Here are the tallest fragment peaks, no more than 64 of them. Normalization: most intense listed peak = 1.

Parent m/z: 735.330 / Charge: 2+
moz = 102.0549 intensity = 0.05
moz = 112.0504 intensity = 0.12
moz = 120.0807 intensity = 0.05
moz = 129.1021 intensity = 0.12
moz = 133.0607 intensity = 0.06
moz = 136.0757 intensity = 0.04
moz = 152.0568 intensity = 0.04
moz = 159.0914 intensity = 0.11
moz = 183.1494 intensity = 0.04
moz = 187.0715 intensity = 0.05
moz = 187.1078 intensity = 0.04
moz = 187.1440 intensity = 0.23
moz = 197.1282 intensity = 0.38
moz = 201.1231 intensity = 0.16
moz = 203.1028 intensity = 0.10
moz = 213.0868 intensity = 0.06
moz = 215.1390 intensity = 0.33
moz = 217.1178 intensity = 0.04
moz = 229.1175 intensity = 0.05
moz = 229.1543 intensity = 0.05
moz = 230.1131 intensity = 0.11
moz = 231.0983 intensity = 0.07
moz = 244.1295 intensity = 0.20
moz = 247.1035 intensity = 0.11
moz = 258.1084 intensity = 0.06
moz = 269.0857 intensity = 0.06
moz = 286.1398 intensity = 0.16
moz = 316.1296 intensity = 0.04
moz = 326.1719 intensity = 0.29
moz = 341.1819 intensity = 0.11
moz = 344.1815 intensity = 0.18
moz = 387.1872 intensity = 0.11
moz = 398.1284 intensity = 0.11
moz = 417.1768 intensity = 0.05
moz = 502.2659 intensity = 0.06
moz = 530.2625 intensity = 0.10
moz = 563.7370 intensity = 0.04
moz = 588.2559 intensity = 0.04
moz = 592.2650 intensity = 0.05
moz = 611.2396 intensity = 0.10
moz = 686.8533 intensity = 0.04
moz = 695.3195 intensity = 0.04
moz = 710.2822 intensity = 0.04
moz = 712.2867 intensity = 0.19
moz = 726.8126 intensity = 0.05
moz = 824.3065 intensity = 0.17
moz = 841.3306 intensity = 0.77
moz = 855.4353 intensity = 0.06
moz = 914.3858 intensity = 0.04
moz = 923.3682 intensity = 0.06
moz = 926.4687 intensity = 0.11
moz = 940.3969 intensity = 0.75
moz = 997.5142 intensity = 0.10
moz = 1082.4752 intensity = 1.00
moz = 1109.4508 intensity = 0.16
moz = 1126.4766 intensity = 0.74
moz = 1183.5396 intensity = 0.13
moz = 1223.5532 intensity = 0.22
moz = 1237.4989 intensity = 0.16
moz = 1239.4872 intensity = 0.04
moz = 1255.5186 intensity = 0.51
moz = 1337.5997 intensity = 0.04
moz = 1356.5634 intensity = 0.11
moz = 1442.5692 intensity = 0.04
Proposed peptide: LTEWVETNVENN + a sodium ion in place of a proton (+21.982 Da) (site open)
Estimated probability: 0.90
Precursor neutral mass: 1468.645 Da
Explained peaks: Imm-E at 102.05, y1 at 133.06, Imm-W at 159.09, a2 at 187.14, b2-H2O at 197.13, int(VE-CO) at 201.12, int(TE-CO) at 203.10, int(TE-H2O) at 213.09, b2 at 215.14, int(VE) at 229.12, int(TE) at 231.10, y2 at 247.10, int(EW) at 316.13, b3-H2O at 326.17, b3 at 344.18, y3 at 398.13, int(TEW) at 417.18, a4 at 502.27, b4 at 530.26, y5 at 611.24, y6 at 712.29, precursor-NH3 2+ at 726.81, y7-NH3 at 824.31, y7 at 841.33, y8-NH3 at 923.37, y8 at 940.40, y9-NH3 at 1109.45, y9 at 1126.48, b10 at 1223.55, y10-H2O at 1237.50, y10 at 1255.52, b11 at 1337.60, y11 at 1356.56

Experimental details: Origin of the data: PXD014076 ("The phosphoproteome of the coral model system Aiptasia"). The material is from Exaiptasia diaphana. The sample: material: whole anemones; extract: TiO2 phosphopeptide enrichment after high pH fractionation. Digestion protease: trypsin. Peaks come from MaxQuant's processed lists, in which most multiply charged fragments are given as 1+.